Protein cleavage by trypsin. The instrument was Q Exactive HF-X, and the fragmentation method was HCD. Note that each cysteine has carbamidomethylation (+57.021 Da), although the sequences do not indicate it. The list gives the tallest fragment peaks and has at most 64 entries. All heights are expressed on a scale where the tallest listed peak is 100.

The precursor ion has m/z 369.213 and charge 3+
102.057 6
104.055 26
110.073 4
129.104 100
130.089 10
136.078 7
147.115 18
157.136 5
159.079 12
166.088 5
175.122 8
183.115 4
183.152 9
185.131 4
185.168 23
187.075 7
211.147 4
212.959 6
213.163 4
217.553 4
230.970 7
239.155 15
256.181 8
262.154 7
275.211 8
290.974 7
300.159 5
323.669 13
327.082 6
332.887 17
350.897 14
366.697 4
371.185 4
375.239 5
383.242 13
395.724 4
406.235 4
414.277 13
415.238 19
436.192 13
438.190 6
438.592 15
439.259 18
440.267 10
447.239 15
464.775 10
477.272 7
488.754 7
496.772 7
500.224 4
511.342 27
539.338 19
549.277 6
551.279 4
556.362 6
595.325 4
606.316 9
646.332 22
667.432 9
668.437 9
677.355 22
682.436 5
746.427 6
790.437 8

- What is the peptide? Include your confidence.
  LVM[Oxidation]GM[Oxidation]KPGLK (0.99)

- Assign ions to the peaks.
  104.055 Imm-M; 129.104 y1-H2O; 130.089 y1-NH3; 147.115 y1; 185.168 a2; 213.163 b2; 414.277 y4; 415.238 y8-CH4SO²⁺; 447.239 y8²⁺; 464.775 y9-CH4SO²⁺; 496.772 y9²⁺; 682.436 y7-CH4SO; 746.427 y7

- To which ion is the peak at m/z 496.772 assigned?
  The peak at m/z 496.772 belongs to y9²⁺, i.e. the last 9 residues (VMGMKPGLK), charge 2+.

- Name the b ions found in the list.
  b2.